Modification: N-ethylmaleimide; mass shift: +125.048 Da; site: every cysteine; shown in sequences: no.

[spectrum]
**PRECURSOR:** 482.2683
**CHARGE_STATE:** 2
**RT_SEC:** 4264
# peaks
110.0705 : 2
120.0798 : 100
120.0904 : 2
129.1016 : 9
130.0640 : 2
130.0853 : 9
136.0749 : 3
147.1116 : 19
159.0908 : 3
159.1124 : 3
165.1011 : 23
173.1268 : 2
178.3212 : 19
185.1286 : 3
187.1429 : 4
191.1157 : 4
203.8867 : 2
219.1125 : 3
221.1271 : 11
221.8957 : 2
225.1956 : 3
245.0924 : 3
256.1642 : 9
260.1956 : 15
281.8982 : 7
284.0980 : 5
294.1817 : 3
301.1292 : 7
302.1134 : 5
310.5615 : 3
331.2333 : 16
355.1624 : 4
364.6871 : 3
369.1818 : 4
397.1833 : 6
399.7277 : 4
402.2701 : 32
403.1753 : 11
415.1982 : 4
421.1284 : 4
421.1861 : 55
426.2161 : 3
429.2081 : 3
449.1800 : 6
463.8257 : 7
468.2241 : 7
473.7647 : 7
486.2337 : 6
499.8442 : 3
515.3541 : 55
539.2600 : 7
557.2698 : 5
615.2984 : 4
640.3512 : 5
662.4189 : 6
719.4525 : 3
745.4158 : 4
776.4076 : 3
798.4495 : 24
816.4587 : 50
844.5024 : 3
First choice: FN(-nh3)GFLAALK
Chance of being right: 0.75
Close rivals: something else [0.25]
Neutral mass: 962.522 Da
Fragment assignments: 120.08 immonium F, 129.10 y1-H2O+, 130.09 y1-NH3+, 147.11 y1+, 185.13 int(LA), 245.09 b2+, 256.16 int(LAA), 260.20 y2+, 284.10 b3-H2O+, 302.11 b3+, 331.23 y3+, 402.27 y4+, 415.20 int(N(-nh3)GFL), 421.19 a4+, 449.18 b4+, 515.35 y5+, 615.30 b6-H2O+, 662.42 y6+, 719.45 y7+, 816.46 y8+

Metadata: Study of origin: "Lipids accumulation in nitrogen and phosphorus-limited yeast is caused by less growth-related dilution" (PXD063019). Species in the dataset: Yarrowia lipolytica and Rhodotorula toruloides. Digested with trypsin. How were the ions fragmented? By HCD.